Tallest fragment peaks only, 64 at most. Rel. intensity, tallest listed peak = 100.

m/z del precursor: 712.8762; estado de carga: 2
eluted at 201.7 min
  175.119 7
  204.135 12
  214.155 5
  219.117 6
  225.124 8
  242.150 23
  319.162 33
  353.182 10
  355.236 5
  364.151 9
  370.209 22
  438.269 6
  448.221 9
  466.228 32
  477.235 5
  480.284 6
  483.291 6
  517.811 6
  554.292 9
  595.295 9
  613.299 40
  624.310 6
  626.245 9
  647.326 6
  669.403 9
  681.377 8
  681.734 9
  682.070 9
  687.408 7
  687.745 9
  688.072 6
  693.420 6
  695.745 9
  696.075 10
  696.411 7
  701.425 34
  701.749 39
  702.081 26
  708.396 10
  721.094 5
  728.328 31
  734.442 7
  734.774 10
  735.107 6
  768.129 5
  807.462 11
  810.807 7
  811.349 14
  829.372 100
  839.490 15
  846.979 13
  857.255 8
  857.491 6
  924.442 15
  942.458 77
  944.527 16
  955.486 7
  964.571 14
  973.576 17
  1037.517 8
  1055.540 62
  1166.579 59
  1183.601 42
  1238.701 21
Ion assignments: 204.135 -> y(2) +GK, 319.162 -> y(3) +N(+0.98), 466.228 -> y(4) +F, 613.299 -> y(5) +F, 728.328 -> y(6) +D, 829.372 -> y(7) +T, 942.458 -> y(8) +I, 1055.540 -> y(9) +L, 1183.601 -> y(10) +Q, 242.150 -> b(2) +IQ, 370.209 -> b(3) +Q, 483.291 -> b(4) +L, 448.221 -> y(4)-H2O, 924.442 -> y(8)-H2O, 1166.579 -> y(10)-NH3, 647.326 -> y(11)-H2O++, 225.124 -> b(2)-NH3, 353.182 -> b(3)-NH3, 214.155 -> a(2), 355.236 -> internal-QLI, 364.151 -> internal-TDF, 477.235 -> internal-ITDF
Candidate: IQQLITDFFN(+0.98)GK
Estimated confidence: 99%
Molecular formula: C66H101N15O20
Theoretical neutral mass: 1423.7347 Da
Mass error: +2.2 ppm
Share of listed intensity explained: 57%
Backbone bonds with an ion: 9 of 11
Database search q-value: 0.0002
Species: Toxoplasma gondii

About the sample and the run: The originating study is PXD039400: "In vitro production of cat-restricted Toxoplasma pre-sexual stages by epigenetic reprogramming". The study's record names Homo sapiens and Toxoplasma gondii RH. Sample conditions: strain: RH AP2XII-1 mAID / AP2XI-2 mAID; material: infected human foreskin fibroblast cells; genotype: AP2XII-1 and AP2XI-2 conditional double knockdown (auxin-inducible degron); treatment: indole-3-acetic acid (AP2 depletion); time: 48 h; medium: DMEM with 10% fetal bovine serum. The enzyme used for digestion was trypsin. Acquired on Q Exactive HF.